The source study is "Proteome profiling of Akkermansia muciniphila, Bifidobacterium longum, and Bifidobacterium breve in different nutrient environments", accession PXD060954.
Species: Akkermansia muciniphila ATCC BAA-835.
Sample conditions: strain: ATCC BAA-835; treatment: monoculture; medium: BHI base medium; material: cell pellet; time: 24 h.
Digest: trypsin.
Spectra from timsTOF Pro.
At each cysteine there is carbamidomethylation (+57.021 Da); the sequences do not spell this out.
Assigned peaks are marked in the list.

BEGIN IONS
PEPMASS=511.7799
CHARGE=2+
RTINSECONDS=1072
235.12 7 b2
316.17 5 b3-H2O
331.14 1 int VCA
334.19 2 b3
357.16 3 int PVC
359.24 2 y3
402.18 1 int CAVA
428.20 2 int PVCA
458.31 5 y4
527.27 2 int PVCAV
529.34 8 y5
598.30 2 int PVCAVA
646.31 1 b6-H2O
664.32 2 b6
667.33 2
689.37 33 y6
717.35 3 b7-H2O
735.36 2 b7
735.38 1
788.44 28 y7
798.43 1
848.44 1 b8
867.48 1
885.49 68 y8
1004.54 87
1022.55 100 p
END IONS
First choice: HPVCAVALR - high, 99%
Error: -3.8 ppm
Backbone bonds with an ion: 8 of 8
Protein: Uncharacterized protein (Amuc_0362, B2UMZ5)
Location: 37-45
Organism: Akkermansia muciniphila
Observed mass: 1021.545 Da
Residues whose order the peaks leave open: none